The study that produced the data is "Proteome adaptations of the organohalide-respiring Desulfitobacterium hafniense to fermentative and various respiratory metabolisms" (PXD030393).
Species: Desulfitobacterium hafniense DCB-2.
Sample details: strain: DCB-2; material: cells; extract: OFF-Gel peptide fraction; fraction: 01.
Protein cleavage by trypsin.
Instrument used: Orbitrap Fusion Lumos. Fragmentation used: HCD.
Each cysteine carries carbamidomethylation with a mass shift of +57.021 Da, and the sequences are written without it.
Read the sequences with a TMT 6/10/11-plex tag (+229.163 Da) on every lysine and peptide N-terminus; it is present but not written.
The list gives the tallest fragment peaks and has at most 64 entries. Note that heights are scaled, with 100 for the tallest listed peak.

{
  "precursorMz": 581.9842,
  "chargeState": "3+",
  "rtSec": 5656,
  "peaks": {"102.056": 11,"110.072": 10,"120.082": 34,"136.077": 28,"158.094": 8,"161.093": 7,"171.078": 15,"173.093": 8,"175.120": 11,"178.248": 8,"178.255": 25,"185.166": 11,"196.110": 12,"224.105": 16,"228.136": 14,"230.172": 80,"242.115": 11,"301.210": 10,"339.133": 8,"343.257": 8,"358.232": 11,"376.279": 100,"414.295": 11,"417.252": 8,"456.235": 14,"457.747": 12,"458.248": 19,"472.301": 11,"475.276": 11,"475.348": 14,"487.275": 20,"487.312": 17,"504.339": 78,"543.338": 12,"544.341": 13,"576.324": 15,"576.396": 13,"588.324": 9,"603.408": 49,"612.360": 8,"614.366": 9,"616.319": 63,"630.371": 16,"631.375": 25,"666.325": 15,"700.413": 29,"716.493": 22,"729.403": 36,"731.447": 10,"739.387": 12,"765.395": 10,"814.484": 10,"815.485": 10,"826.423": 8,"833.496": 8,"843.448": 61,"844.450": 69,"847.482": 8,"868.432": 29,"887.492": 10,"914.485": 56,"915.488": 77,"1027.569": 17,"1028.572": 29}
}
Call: EILDFAEQIHSGR (high)
Elemental formula: C74[13C]4H123N20[15N]O24
Calculated monoisotopic mass: 1742.9154 Da
Precursor mass error: +8.8 ppm
Cleavages seen: 6 of 12
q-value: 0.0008
Protein: Glucose-6-phosphate isomerase (pgi, B8G1G1)
Species: Desulfitobacterium hafniense
Measured neutral mass: 1742.931 Da
Residues whose order the peaks leave open: E1-I2, L3-D4, E7-I9, H10-G12
Assignments:
ion	m/z
immonium E	102.056
immonium H	110.072
immonium F	120.082
y1-NH3	158.094
y1	175.120
intact tag	230.172
y4	456.235
b2	472.301
b4	700.413
y7	826.423
b5	847.482